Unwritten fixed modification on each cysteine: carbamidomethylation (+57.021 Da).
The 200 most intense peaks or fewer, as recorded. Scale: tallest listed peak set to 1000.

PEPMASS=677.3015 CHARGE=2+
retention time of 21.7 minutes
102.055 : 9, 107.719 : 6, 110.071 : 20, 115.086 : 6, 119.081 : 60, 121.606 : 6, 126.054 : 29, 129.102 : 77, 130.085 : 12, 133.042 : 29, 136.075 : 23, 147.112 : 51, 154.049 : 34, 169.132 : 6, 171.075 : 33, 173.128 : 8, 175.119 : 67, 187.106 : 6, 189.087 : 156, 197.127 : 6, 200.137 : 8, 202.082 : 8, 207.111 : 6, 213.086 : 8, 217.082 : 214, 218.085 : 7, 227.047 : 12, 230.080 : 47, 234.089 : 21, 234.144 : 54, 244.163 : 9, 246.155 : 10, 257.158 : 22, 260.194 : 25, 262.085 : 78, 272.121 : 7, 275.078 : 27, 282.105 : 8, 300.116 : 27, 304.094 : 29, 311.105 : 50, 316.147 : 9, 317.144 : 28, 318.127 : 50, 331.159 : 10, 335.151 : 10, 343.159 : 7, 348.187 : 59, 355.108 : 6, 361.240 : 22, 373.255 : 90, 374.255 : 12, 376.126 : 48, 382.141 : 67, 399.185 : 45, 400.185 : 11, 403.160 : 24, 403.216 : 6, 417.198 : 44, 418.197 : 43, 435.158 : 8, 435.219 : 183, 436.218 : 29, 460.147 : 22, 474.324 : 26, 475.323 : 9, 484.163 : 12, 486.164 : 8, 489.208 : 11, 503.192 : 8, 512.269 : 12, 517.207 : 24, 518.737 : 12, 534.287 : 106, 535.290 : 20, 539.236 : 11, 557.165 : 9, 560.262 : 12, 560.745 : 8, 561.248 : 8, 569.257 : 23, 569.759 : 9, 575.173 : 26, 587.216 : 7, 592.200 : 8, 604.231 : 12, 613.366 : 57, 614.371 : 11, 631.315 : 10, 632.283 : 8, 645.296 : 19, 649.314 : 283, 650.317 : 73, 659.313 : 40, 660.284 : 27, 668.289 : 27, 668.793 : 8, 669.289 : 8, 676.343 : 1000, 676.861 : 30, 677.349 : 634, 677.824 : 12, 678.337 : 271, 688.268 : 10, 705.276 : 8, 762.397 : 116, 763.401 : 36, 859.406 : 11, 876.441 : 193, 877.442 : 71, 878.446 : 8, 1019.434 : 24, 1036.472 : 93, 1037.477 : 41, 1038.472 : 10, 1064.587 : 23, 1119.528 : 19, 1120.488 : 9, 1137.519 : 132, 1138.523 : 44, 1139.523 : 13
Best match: SETCNIDVSNSK (0.99)
Molecular formula: C52H88N16O24S; Precursor error: +0.5 ppm; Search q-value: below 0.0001; Precursor neutral mass: 1352.588 Da; Stretches of unproven order: S1-E2
Identified fragments: 649.314 y6+; 217.082 b2+; 876.441 y8+; 435.219 y4+; 189.087 a2+; 1137.519 y10+; 762.397 y7+; 534.287 y5+; 1036.472 y9+; 262.085 int(TC); 129.102 y1-H2O+; 650.317 y6+ iso1; 877.442 y8+ iso1; 348.187 y3+; 234.144 y2+; 147.112 y1+; 318.127 b3+; 376.126 int(TCN); 1138.523 y10+ iso1; 1037.477 y9+ iso1; 763.401 y7+ iso1; 133.042 imm(C(cam)); 436.218 y4+ iso1; 668.289 precursor-H2O++; 275.078 int(CN); 300.116 b3-H2O+; 575.173 b5-NH3+; 1019.434 y9-NH3+; 569.257 y10++; 460.147 b4-H2O+; 234.089 int(TC-CO); 535.290 y5+ iso1; 1139.523 y10+ iso2; 130.085 y1-NH3+; 560.262 y10-H2O++; 518.737 y9++; 859.406 y8-NH3+; 489.208 int(TCNI); 331.159 y3-NH3+; 1038.472 y9+ iso2; 569.759 y10++ iso1; 1120.488 y10-NH3+; 102.055 imm(E); 669.289 precursor-H2O++ iso2; 202.082 int(SN); 878.446 y8+ iso2; 668.793 precursor-H2O++ iso1; 561.248 y10-NH3++ iso1; 503.192 int(CNID); 705.276 b6+; 592.200 b5+; 560.745 y10-NH3++; 632.283 y6-NH3+; 343.159 int(NID); 218.085 b2+ iso1; 187.106 int(VS)

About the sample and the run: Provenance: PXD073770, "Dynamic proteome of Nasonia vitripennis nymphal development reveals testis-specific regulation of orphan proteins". Organism: Nasonia vitripennis. Proteins were proteolysed with trypsin. These spectra were measured on Q Exactive HF.